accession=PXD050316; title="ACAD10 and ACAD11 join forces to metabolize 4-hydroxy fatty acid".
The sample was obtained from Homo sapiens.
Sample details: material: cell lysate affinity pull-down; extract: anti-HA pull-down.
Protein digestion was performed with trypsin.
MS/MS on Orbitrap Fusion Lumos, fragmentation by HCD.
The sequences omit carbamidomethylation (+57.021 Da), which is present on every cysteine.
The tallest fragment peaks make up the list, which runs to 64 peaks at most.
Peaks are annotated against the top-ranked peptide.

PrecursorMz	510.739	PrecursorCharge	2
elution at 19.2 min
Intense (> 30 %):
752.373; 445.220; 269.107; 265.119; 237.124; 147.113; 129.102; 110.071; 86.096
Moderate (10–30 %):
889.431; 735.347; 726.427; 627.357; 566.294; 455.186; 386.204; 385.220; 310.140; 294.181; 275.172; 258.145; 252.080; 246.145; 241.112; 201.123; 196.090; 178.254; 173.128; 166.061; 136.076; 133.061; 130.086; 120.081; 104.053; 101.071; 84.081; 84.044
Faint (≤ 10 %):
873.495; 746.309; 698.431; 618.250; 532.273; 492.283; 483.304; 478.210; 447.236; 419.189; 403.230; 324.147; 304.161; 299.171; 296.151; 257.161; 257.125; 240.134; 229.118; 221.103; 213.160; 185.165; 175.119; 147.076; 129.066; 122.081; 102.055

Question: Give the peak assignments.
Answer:
m/z 147.113: y1 +K
m/z 275.172: y2 +Q
m/z 403.230: y3 +Q
m/z 566.294: y4 +Y
m/z 752.373: y5 +W
m/z 889.431: y6 +H
m/z 445.220: y6^2+
m/z 269.107: b2 +MH
m/z 455.186: b3 +W
m/z 618.250: b4 +Y
m/z 746.309: b5 +Q
m/z 129.102: y1-H2O
m/z 130.086: y1-NH3
m/z 257.161: y2-H2O
m/z 258.145: y2-NH3
m/z 385.220: y3-H2O
m/z 386.204: y3-NH3
m/z 735.347: y5-NH3
m/z 241.112: a2
m/z 257.125: int. QQ
m/z 296.151: int. HW-CO
m/z 324.147: int. HW
m/z 478.210: int. WYQ
m/z 84.044: imm. Q-NH3
m/z 84.081: imm. K-NH3
m/z 101.071: imm. Q
m/z 104.053: imm. M
m/z 110.071: imm. H
m/z 136.076: imm. Y

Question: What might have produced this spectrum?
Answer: MHWYQQK 99%

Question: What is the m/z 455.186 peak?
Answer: The ion b3 gives the peak at m/z 455.186; it corresponds to the first 3 residues (MHW), charge 1+.

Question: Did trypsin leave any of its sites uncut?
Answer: None present.

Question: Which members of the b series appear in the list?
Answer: b2, b3, b4 and b5.

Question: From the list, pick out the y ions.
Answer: y1, y2, y3, y4, y5 and y6.